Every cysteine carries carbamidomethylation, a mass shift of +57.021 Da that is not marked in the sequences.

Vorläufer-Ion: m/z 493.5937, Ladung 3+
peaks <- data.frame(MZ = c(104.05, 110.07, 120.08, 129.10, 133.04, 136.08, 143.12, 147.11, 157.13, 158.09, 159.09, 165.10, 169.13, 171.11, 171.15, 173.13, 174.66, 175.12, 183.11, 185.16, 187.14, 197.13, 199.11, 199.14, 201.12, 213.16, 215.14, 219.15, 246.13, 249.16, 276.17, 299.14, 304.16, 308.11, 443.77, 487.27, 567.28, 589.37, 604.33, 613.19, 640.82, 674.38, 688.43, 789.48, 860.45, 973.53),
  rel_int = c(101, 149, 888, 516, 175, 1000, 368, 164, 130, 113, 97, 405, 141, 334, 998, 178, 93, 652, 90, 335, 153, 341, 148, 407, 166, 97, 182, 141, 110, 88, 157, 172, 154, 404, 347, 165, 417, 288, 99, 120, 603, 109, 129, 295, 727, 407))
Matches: {"VVFCIGEKLEER": "99%"}
Modifications: only the fixed ones
Formula: C65H107N17O20S
Calculated mass: 1477.7599 Da
Mass error: -0.4 ppm
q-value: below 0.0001
Measured neutral mass: 1477.759 Da
Order taken from the database: G6-E7, K8-E10
Peaks accounted for: 120.08 imm F, 133.04 imm C(cam), 143.12 internal IG-CO, 158.09 y1-NH3, 171.11 internal IG, 171.15 a2, 175.12 y1, 199.14 b2, 304.16 y2, 308.11 internal FC, 487.27 y8^2+, 567.28 y9^2+, 640.82 y10^2+, 674.38 y5, 860.45 y7, 973.53 y8

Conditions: The analysed material came from Caenorhabditis elegans. Conditions of this sample: material: whole animals, neuronal proteins labelled by TurboID; genotype: pan-neuronal pkc-1(A160E) gain of function; pan-neuronal TurboID; time: young adult; extract: streptavidin-enriched proteins, total peptides. Protease for the digest: trypsin. The peptide ions were fragmented by HCD; the mass spectrometer was Q Exactive HF.